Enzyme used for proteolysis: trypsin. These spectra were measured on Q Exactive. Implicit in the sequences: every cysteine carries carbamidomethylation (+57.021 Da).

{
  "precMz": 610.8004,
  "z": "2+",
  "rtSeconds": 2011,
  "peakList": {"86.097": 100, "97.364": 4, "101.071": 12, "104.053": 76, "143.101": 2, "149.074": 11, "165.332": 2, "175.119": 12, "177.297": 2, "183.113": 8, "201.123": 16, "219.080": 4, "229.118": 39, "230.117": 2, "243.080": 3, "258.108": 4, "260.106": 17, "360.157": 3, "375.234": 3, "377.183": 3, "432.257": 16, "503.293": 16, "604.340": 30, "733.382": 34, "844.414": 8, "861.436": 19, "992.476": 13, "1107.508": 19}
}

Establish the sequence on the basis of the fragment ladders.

Precursor m/z 610.8004, charge 2+, neutral mass 1219.586 Da.

With water plus a proton (19.018) as the starting point, the y ladder from the C-terminus reads:
y1 175.119: +156.101 = R
y3 375.234: +200.115 = maybe L/I + S, or T + V; order not shown
y4 432.257: +57.023 = G
y5 503.293: +71.036 = A
y6 604.340: +101.047 = T
y7 733.382: +129.042 = E
y8 861.436: +128.054 = Q
y9 992.476: +131.040 = M
y10 1107.508: +115.032 = D
Remaining mass between the last y ion and MH+: 113.09 = L/I

Reading the b ions from the N-terminus, with a proton (1.007) as the start:
b2 229.118: +228.111 = maybe D + L/I, or E + V, or M + P; order not shown
b3 360.157: +131.039 = M

Reading, N- to C-terminus: LDMQETAG[200.115]R (unresolved stretches are given as masses). L stands for leucine or isoleucine, which have the same mass.

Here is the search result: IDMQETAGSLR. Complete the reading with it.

SL accounts for the 200.115 gap (calc. 200.116).
The whole peptide comes to 1219.587 Da, against 1219.586 measured.

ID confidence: 99%
Ions assigned: 175.119 (y1); 375.234 (y3); 432.257 (y4); 503.293 (y5); 604.340 (y6); 733.382 (y7); 861.436 (y8); 992.476 (y9); 1107.508 (y10); 229.118 (b2); 360.157 (b3); 844.414 (y8-NH3); 201.123 (a2); 258.108 (internal QE); 260.106 (internal MQ); 86.097 (immonium L/I); 101.071 (immonium Q); 104.053 (immonium M)